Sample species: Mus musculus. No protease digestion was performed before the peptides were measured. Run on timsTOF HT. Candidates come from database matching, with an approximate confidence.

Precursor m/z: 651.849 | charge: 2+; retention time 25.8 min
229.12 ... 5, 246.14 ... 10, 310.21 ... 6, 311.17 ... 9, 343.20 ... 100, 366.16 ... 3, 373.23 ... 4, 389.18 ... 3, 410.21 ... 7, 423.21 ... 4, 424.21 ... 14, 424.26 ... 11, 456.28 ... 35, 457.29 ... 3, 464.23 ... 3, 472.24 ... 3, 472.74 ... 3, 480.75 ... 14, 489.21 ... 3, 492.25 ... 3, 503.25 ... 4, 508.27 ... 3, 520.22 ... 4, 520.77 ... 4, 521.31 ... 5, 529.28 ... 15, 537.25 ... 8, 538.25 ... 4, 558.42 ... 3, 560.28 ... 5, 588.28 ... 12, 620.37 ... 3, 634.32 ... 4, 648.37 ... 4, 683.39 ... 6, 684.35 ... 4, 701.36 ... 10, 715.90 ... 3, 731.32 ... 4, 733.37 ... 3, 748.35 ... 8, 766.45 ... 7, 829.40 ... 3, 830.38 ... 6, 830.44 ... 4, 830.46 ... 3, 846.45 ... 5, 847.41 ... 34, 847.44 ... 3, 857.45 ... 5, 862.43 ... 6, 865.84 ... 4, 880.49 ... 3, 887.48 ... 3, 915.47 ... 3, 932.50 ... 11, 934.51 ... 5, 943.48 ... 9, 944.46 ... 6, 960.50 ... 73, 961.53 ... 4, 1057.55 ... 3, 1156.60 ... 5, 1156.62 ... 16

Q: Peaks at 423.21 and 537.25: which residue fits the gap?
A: Observed 114.04, residue mass 114.04, matched to asparagine (N).

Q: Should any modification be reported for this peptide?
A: None to report.

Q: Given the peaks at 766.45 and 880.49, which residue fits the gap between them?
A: The difference is 114.04, which corresponds to asparagine (N), residue mass 114.04.

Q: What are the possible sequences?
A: MKYNPNVLPVQ
Assignment confidence: very strong

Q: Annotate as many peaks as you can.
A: y2 +VQ (246.14) | y3 +P (343.20) | y4 +L (456.28) | y7 +PNV (766.45) | y8 +N (880.49) | b3 +MKY (423.21) | b4 +N (537.25) | b6 +PN (748.35) | b7 +V (847.41) | b7^2 (424.21) | b8 +L (960.50) | b8^2 (480.75) | b9 +P (1057.55) | b9^2 (529.28) | b10 +V (1156.62) | y2-NH3 (229.12) | b4-NH3 (520.22) | b6-NH3 (731.32) | b6-NH3^2 (366.16) | b7-H2O (829.40) | b7-NH3 (830.38) | b8-NH3 (943.48) | b8-NH3^2 (472.24) | b9-NH3^2 (520.77) | a8 (932.50) | internal-PNVL (424.26) | internal-YNPN (489.21) | internal-PNVLP (521.31) | b8-NH3^2 13C (472.74)

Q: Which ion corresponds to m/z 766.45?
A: For m/z 766.45, the assignment is y7: the last 7 residues (PNVLPVQ), charge 1+.